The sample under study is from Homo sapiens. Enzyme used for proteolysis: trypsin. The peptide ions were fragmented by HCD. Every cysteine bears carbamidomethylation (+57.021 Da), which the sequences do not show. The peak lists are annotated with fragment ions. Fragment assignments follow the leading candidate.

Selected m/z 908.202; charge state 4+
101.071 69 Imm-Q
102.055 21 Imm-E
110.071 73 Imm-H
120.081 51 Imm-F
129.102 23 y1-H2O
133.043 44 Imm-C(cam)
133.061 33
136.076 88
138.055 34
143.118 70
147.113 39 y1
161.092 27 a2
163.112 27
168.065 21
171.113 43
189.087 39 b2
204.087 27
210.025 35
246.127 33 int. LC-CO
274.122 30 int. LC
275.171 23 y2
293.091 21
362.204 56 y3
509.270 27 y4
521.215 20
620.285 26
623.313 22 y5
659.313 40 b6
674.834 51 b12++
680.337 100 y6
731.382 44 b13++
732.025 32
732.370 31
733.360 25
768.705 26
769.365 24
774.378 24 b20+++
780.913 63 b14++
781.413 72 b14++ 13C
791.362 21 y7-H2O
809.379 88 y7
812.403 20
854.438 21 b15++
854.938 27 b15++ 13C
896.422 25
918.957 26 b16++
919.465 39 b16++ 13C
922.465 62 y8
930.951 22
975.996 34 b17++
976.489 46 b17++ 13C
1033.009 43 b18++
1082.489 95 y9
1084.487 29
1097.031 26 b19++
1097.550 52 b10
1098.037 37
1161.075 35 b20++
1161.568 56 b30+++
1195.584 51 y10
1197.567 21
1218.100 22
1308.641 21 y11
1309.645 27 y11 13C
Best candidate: STSVFHPELVNHIVFENNQQLLCLEGNFSQK selected as M+1 [high]
PTMs: only the fixed ones
Formula: C161H246N44O50S
Theoretical neutral mass: 3627.7780 Da
Share of listed intensity explained: 70%
Bonds covered: 22 of 30
Source protein: Polypeptide N-acetylgalactosaminyltransferase 5 (GALNT5, Q7Z7M9)
Observed mass: 3628.779 Da (M+1 peak)
Order not fixed by the main ion series: S1-T2, S3-H6, P7-V10, N11-H12